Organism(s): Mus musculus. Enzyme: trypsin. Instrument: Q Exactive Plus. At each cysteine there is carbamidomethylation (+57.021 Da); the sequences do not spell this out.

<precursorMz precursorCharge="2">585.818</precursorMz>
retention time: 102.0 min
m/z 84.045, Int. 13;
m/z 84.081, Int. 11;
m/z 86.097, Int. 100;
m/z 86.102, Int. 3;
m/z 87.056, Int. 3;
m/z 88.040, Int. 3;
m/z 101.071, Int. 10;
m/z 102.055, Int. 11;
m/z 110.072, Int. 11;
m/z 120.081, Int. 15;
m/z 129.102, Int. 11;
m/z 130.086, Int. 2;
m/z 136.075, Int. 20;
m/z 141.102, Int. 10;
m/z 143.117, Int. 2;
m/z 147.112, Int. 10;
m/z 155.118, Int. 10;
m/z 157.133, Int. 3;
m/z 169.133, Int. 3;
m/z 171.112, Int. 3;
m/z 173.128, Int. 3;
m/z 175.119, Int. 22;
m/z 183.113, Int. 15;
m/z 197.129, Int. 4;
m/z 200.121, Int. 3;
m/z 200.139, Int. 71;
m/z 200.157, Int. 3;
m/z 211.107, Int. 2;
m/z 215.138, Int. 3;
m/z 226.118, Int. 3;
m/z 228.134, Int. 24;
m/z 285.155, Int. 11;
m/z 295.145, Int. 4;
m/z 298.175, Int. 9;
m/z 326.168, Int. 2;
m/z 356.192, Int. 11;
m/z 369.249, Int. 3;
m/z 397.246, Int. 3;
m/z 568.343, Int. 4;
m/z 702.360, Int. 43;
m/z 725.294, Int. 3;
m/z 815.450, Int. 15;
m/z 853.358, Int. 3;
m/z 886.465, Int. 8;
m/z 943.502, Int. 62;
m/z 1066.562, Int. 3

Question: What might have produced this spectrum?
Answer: NIGALPVEMAR
Posterior probability: 0.99

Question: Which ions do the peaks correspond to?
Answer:
84.045 Imm-E-H2O
86.097 Imm-L/I
87.056 a_1
102.055 Imm-E
143.117 internal IG-CO
169.133 internal PV-CO
171.112 internal IG
175.119 y_1
197.129 internal PV
200.139 a_2
211.107 b_2-NH3
228.134 b_2
285.155 b_3
326.168 internal PVE
356.192 b_4
702.360 y_6
815.450 y_7
943.502 y_9